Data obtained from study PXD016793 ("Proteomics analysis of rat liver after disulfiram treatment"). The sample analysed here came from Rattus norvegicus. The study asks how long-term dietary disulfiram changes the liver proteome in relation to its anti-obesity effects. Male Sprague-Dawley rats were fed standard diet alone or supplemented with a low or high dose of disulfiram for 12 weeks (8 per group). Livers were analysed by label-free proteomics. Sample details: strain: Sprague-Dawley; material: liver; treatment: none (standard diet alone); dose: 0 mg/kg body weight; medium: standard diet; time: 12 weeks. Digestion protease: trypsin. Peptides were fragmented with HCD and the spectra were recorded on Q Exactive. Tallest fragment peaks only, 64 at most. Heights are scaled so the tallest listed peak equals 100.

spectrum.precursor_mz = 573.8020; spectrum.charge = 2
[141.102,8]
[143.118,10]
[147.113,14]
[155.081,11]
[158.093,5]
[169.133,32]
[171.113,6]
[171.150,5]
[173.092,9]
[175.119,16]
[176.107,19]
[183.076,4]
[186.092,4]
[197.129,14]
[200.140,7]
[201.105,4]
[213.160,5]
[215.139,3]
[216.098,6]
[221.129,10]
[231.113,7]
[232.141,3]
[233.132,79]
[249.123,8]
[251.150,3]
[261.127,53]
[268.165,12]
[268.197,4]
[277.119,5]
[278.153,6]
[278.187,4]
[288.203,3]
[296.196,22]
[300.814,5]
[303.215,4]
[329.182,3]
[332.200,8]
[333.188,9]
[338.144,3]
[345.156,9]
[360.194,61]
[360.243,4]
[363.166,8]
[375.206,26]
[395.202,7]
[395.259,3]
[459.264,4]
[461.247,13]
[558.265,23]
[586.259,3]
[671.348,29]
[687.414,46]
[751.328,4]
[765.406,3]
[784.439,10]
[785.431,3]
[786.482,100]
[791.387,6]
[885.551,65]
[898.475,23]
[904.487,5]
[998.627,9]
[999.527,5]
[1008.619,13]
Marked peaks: 175.119: y_1 +R, 232.141: y_2 +G, 395.202: y_3 +Y, 558.265: y_4 +Y, 671.348: y_5 +L, 784.439: y_6 +L, 898.475: y_7 +N, 999.527: y_8 +T, 249.123: b_2 +FT, 363.166: b_3 +N, 158.093: y_1-NH3, 231.113: b_2-H2O, 345.156: b_3-H2O, 221.129: a_2
Candidate sequences:
#1 FTNLLYYGR | confident
Mods: none; Monoisotopic mass: 1145.5869 Da; Error: +2.2 ppm; Bonds covered: 8 of 8; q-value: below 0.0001; Precursor neutral mass: 1145.589 Da; Residues whose order the peaks leave open: none
Probable co-eluting peptide: M[+15.9949]LVVLLQGTR [z=2] - 261.127: b_2, 333.188: y_3, 360.194: b_3, 459.264: b_4, 461.247: y_4, 687.414: y_6, 786.482: y_7, 885.551: y_8